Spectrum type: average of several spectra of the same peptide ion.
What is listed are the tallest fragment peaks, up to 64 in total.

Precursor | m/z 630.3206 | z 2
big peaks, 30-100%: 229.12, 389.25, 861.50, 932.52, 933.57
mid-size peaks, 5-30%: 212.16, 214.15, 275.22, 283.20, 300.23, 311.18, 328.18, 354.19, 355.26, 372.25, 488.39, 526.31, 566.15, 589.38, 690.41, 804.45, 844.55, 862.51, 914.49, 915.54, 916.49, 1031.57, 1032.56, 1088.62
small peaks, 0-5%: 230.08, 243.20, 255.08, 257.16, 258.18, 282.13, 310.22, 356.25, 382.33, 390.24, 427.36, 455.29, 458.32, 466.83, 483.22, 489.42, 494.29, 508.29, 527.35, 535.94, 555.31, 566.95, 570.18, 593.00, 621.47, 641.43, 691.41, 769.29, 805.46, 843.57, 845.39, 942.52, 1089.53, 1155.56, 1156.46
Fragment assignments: 212.16 = b3-NH3; 229.12 = b3; 257.16 = y2-H2O; 258.18 = y2-NH3; 275.22 = y2; 300.23 = a4; 310.22 = b4-H2O; 311.18 = b4-NH3; 328.18 = b4; 372.25 = y3-NH3; 382.33 = b5-NH3; 389.25 = y3; 390.24 = y3 iso1; 466.83 = y9(2+); 488.39 = y4; 489.42 = y4 iso1; 589.38 = y5; 621.47 = prec-H2O(2+); 690.41 = y6; 691.41 = y6 iso1; 804.45 = y7; 805.46 = y7 iso1; 861.50 = y8; 862.51 = y8 iso1; 914.49 = y9-H2O; 915.54 = y9-NH3; 916.49 = y9-NH3 iso1; 932.52 = y9; 933.57 = y9 iso1; 1031.57 = y10; 1032.56 = y10 iso1; 1088.62 = y11; 1089.53 = y11 iso1
Leading candidate: NGGVAGNTTVNQK
Chance of being right: 0.99
Mods: none
Monoisotopic mass: 1258.6266 Da
Matched intensity: 77%

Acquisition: Source species: Escherichia coli. The experiment used HCD for fragmentation. Expect fragment mass errors of up to 0.5 m/z.